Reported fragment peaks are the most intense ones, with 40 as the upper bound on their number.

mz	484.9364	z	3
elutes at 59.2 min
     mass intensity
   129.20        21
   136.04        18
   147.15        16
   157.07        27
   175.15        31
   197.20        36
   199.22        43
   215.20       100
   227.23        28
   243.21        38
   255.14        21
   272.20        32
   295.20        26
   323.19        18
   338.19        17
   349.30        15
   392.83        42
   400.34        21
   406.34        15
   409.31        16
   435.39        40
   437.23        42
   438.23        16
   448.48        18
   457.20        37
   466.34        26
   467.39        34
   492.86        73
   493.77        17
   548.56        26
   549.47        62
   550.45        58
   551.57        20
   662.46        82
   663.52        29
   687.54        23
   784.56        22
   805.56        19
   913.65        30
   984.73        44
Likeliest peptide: ELIIAGGHNIYPR (prob. 99%)
Chemical formula: C66H105N19O18 | Precursor mass error: -0.8 ppm | Intensity explained: 52% | Backbone bonds with an ion: 10 of 12 | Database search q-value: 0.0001 | From protein: Long-chain fatty acid--CoA ligase (DR_1692, Q9RTR4) | Location: 473-485 | Measured neutral mass: 1451.787 Da
Annotated peaks: 136.04 (Y immonium) | 175.15 (y1) | 215.20 (a2) | 243.21 (b2) | 272.20 (y2) | 338.19 (b3-H2O) | 400.34 (y6++) | 435.39 (y3) | 457.20 (y8++) | 492.86 (y9++) | 548.56 (y4) | 549.47 (y10++) | 662.46 (y5) | 663.52 (y5 isotope) | 913.65 (y8) | 984.73 (y9)

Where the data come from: Source organism: Deinococcus radiodurans R1 = ATCC 13939 = DSM 20539. Lysates were pulled down with biotinylated 8-oxoG or unmodified 24-mer RNA on streptavidin beads and eluted with high salt. The eluate was run briefly into SDS-PAGE and digested with trypsin in-gel. LC-MS/MS on Orbitrap, with Sequest HT spectral counting. Conditions of this sample: strain: R1 (ATCC 13939); material: whole-cell lysate; genotype: wild type; treatment: 8-oxoG-modified RNA bait; medium: TGY; time: harvested at OD600 0.8; extract: RNA affinity pull-down eluate. For digestion, trypsin was used. How were the ions fragmented? By HCD. Fragments were measured at unit resolution, so match them within 0.5 m/z.